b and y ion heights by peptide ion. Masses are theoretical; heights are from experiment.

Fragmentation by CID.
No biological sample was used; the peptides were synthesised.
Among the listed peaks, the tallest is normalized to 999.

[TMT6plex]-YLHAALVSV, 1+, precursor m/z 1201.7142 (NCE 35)
393.2336 | 30 b1
506.3176 | 70 b2
643.3765 | 140 b3
696.4039 | 30 y7
714.4136 | 190 b4
785.4507 | 330 b5
809.4880 | 20 y8
898.5348 | 619 b6
997.6032 | 999 b7
1084.6353 | 180 b8

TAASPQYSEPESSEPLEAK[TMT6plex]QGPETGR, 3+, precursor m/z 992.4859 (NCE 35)
331.1612 | 31 b4
559.2834 | 31 y5
586.8329 | 47 y9^2
616.3049 | 16 y6
651.3542 | 16 y10^2
719.3359 | 47 b7
756.4226 | 156 y12^2
806.3679 | 16 b8
820.9439 | 31 y13^2
864.4599 | 31 y14^2
907.9760 | 78 y15^2
935.4105 | 265 b9
972.4972 | 31 y16^2
1021.0236 | 921 y17^2
1085.5449 | 265 y18^2
1116.5471 | 16 b19^2
1129.0609 | 562 y19^2
1180.5764 | 47 b20^2
1210.5925 | 203 y20^2
1274.6218 | 78 y21^2
1301.7010 | 16 y10
1322.1348 | 47 b23^2
1323.1482 | 999 y22^2
1335.5699 | 16 b13
1366.6643 | 109 y23^2
1372.6587 | 31 b24^2
1401.1694 | 31 b25^2
1464.6125 | 31 b14
1511.8379 | 16 y12

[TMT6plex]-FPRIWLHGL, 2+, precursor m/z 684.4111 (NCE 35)
326.1823 | 120 y3
377.2386 | 150 b1
439.2664 | 20 y4
465.2816 | 50 b5^2
474.2914 | 20 b2
496.2954 | 10 y8^2
521.8236 | 90 b6^2
590.3531 | 929 b7^2
618.8638 | 999 b8^2
625.3456 | 40 y5
630.3925 | 60 b3
738.4297 | 20 y6
743.4766 | 20 b4
894.5308 | 10 y7
929.5558 | 60 b5
991.5836 | 360 y8
1042.6399 | 210 b6
1179.6989 | 10 b7

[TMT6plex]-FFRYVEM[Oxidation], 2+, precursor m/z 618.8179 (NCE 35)
295.0958 | 20 y2
377.2386 | 40 b1
394.1642 | 10 y3
422.2394 | 70 b4^2
471.7736 | 110 b5^2
524.3070 | 20 b2
536.2949 | 999 b6^2
557.2276 | 30 y4
680.4081 | 50 b3
713.3287 | 20 y5
843.4715 | 20 b4
860.3971 | 80 y6
942.5399 | 50 b5
1071.5825 | 60 b6

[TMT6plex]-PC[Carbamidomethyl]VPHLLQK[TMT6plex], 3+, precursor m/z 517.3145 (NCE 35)
309.2128 | 10 y3^2
365.7549 | 10 y4^2
376.2757 | 150 y1
410.7205 | 999 b5^2
434.2843 | 10 y5^2
467.2625 | 430 b6^2
482.8107 | 60 y6^2
487.2536 | 110 b2
504.3343 | 330 y2
523.8046 | 30 b7^2
532.3449 | 30 y7^2
586.3220 | 220 b3
587.8339 | 120 b8^2
612.3602 | 20 y8^2
617.4184 | 440 y3
683.3748 | 20 b4
730.5024 | 150 y4
820.4337 | 100 b5
867.5613 | 10 y5
964.6141 | 10 y6

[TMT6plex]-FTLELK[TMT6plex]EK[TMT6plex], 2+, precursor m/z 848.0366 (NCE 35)
376.2757 | 529 y1
377.2386 | 330 b1
478.2863 | 310 b2
488.3338 | 290 y4^2
505.3183 | 330 y2
552.8551 | 70 y5^2
591.3704 | 250 b3
595.8811 | 150 b6^2
609.3971 | 120 y6^2
660.4024 | 649 b7^2
720.4130 | 999 b4
833.4970 | 320 b5
862.5762 | 460 y3
975.6603 | 839 y4
1104.7029 | 500 y5
1190.7549 | 360 b6
1217.7870 | 330 y6
1318.8346 | 559 y7
1319.7975 | 729 b7